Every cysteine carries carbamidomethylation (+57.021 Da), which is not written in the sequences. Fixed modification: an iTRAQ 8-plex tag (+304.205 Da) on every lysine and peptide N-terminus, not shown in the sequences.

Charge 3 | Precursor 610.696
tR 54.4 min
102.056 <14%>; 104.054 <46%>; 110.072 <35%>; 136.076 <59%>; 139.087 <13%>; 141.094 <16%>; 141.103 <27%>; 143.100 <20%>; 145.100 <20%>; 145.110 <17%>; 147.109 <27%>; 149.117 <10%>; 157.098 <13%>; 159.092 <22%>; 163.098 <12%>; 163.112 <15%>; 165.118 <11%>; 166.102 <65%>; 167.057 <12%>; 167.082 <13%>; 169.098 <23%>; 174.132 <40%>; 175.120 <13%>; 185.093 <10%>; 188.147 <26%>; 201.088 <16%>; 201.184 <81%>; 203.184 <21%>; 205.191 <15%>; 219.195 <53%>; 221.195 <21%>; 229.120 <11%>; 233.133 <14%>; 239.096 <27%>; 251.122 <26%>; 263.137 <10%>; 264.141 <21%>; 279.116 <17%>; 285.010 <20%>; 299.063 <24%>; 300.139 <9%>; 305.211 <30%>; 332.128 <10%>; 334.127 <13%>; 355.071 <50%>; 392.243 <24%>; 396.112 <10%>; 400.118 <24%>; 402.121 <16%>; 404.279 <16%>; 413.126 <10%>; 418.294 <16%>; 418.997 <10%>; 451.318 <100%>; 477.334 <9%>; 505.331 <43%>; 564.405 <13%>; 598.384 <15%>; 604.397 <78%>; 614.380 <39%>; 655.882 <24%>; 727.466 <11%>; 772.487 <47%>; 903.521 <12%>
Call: SIVPAMAELYK
ID confidence: 99%
Modifications: only the fixed ones
Formula: C70[13C]14H140N18[15N]2O22S
Monoisotopic mass: 1829.0582 Da
Share of listed intensity explained: 33%
Order taken from the database: P4-A5, A7-E8
Assigned peaks:
mz,ion
451.318,y1
614.380,y2
727.466,y3
392.243,b1
505.331,b2
604.397,b3
772.487,b5
903.521,b6
477.334,a2
300.139,int(PAM)
332.128,int(MAE)
102.056,immonium E
104.054,immonium M
136.076,immonium Y
305.211,whole tag

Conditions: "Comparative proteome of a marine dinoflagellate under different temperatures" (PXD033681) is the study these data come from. In terms of species, the sample is from Prorocentrum donghaiense. Conditions of this sample: material: cells; medium: K medium in filtered seawater (30 psu); itraq mix: 19, 22, 25 and 28 °C, two biological replicates each. Digestion of the proteins employed trypsin. The instrument was Q Exactive, and the fragmentation method was HCD.